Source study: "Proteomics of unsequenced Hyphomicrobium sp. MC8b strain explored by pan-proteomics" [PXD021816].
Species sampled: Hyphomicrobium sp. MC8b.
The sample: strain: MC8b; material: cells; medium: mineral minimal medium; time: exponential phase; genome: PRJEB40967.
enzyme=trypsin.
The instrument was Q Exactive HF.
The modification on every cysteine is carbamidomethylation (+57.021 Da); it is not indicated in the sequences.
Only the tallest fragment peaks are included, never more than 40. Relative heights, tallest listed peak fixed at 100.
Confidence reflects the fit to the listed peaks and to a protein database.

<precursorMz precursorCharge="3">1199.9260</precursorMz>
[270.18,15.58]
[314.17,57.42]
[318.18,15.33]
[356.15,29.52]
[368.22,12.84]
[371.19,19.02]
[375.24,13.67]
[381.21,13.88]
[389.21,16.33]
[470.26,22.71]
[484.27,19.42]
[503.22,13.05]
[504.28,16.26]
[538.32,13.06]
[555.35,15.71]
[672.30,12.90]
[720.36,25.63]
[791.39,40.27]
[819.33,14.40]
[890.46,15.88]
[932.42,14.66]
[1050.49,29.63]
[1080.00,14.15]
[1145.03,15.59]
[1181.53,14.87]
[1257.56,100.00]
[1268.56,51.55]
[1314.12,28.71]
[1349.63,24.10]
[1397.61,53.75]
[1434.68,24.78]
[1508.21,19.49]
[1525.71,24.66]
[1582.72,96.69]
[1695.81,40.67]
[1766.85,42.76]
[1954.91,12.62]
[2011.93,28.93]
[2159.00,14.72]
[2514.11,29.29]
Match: LAELGVFGLALPEEFGGMALGKESMCVASEELSR [99%]
Precursor error: -0.1 ppm
Explained intensity: 84%
Cleavages seen: 23 of 33
Labelled peaks: 375.24 [y3], 504.28 [y4], 720.36 [y6], 791.39 [y7], 890.46 [y8], 1050.49 [y9], 1181.53 [y10], 1268.56 [y11], 1397.61 [y12], 1525.71 [y13], 1582.72 [y14], 1695.81 [y15], 1766.85 [y16], 1954.91 [y18], 2011.93 [y19], 2159.00 [y20], 1080.00 [y20++], 2514.11 [y23], 1257.56 [y23++], 1314.12 [y24++], 1349.63 [y25++], 1434.68 [y27++], 1508.21 [y28++], 314.17 [b3], 484.27 [b5], 270.18 [int. LGV], 318.18 [int. FGL], 356.15 [int. PEE], 503.22 [int. PEEF]